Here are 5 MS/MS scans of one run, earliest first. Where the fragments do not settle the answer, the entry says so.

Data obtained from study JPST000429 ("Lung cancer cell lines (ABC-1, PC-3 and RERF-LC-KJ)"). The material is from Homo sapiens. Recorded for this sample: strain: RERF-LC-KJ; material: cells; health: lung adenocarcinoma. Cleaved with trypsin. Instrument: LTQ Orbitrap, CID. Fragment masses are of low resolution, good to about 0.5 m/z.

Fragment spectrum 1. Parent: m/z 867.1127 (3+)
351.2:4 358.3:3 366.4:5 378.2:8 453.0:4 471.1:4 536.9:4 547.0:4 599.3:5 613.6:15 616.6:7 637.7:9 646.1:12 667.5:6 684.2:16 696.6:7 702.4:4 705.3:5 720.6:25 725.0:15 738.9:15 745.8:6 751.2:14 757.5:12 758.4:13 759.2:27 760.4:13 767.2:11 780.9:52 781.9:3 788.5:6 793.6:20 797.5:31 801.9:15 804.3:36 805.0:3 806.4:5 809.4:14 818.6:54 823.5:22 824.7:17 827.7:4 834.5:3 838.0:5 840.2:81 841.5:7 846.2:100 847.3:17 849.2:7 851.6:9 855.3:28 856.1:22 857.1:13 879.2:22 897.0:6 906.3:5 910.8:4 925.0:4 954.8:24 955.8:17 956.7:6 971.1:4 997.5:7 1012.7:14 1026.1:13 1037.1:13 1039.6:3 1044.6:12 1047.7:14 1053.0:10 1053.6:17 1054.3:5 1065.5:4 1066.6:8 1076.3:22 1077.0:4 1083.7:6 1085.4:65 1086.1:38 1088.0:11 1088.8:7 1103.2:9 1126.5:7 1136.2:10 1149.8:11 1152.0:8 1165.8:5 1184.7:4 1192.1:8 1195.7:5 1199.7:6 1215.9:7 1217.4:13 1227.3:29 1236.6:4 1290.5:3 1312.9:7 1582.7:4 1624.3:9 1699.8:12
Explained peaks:
y12^2+ 725.0
b13^2+ 759.2
b20^3+ 780.9
b7 788.5
y13^2+ 793.6
y20^3+ 804.3
b21^3+ 818.6
b14^2+ 823.5
b9-17 997.5
y9-18 1065.5
y9 1083.7
y18^2+ 1085.4
b21^2+ 1227.3
Suggested sequence: TSNKPLM[+15.9949]IIHHLDEC[+71.0371]PHSQALK - 90%

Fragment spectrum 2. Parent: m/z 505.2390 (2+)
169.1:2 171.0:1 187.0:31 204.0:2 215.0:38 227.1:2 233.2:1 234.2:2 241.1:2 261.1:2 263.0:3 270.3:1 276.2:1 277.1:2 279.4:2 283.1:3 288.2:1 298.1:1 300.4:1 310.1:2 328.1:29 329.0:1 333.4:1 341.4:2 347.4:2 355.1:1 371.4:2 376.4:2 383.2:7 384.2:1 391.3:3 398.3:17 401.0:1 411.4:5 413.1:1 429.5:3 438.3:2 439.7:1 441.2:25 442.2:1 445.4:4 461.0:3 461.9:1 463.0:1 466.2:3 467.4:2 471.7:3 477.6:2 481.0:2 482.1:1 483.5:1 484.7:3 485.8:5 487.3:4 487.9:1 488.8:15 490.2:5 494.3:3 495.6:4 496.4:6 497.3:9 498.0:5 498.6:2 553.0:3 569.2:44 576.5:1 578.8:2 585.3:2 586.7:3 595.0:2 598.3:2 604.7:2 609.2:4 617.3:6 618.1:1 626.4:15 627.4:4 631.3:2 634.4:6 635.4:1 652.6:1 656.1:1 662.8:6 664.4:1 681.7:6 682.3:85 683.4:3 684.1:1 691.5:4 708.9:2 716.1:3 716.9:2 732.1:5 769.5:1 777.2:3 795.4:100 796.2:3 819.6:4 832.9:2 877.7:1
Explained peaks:
b2 241.1
y3 or b4 441.2
y4 or b5 569.2
Suggested sequence: [Gln->pyro-Glu]-QEAEKM[Oxidation]FK - 80% or something unlisted - 20%

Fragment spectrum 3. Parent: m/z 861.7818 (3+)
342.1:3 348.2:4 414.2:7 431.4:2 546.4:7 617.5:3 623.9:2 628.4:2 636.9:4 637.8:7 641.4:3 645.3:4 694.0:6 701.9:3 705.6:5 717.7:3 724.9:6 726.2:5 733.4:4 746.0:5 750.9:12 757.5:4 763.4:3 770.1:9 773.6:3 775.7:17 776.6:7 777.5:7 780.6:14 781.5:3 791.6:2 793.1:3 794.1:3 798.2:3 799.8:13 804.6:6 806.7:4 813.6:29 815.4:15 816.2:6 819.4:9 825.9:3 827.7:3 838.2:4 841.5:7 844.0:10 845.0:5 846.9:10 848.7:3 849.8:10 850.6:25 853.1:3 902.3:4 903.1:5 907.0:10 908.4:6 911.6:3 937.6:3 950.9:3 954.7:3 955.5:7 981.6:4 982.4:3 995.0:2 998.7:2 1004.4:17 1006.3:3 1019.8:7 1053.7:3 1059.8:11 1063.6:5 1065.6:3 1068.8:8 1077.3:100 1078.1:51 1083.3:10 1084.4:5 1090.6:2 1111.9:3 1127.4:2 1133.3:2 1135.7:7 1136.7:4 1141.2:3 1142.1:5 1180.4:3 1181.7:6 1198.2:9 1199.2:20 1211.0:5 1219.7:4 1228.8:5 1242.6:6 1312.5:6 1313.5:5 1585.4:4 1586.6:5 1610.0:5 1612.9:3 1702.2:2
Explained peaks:
y12^2+ 724.9
b13^2+ 750.9
b20^3+ 775.7
b14^2+ 815.4
y14^2+ 849.8
b15^2+ 902.3
b16^2+ 950.9
y18^2+ 1077.3
y9 1083.3
y9 isotope 1084.4
y19^2+ 1141.2
y10-18 1180.4
y20^2+ or y10 1198.2
Suggested sequence: TSNKPLMIIHHLDEC[+71.0371]PHSQALK - 90%

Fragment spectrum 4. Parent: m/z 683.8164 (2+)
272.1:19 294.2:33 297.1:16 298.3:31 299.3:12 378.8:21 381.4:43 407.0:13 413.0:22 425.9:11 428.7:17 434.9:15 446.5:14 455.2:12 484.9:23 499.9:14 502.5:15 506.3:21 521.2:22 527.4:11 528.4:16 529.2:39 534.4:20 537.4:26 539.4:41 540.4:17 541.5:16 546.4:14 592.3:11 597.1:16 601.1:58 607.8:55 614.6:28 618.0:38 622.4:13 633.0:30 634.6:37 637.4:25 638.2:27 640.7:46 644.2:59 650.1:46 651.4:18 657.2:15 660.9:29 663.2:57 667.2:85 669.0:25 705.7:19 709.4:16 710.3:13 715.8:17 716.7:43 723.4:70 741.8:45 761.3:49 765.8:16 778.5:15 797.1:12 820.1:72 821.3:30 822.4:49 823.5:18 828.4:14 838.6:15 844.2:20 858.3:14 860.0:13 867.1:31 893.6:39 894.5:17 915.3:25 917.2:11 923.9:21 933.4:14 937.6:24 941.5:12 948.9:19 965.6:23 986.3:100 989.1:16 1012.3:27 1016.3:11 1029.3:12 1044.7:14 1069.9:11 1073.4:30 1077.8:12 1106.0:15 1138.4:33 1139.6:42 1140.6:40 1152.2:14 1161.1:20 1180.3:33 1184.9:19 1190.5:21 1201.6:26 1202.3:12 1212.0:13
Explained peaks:
y2 294.2
y3 381.4
b4 529.2
y5 539.4
y5 isotope 540.4
b5 644.2
y7 723.4
b7 828.4
y8 838.6
y9 1012.3
b10 1073.4
y10 1140.6
b11 1201.6
Suggested sequence: LLQC[+71.0371]DPSSASQF - 90%

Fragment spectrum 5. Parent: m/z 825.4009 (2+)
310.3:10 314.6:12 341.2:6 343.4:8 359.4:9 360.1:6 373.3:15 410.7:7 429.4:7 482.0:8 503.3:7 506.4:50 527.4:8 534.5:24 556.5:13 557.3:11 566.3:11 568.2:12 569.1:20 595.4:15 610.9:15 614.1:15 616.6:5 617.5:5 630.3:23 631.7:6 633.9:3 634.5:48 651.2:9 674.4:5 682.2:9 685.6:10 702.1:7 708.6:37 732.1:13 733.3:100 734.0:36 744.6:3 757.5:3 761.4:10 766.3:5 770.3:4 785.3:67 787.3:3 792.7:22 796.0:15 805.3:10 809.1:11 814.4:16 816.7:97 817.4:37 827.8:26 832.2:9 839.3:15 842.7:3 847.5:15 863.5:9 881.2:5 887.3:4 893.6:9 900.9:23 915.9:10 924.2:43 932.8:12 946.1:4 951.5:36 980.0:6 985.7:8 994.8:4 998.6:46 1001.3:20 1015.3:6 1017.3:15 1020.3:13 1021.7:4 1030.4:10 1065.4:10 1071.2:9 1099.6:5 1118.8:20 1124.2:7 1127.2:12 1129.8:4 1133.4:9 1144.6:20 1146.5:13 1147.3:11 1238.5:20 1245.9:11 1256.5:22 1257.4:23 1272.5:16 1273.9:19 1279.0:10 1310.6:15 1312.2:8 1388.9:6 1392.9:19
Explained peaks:
y3-18 341.2
y3 359.4
b3 373.3
y4 506.4
y5-18 616.6
b6 630.3
y5 634.5
y6 733.3
b7-17 787.3
prec-18^2+ 816.7
b9-18 998.6
b10 1144.6
b12 1388.9
y12 1392.9
Suggested sequence: QEDGSLC[+71.0371]LVQFPSR - 90%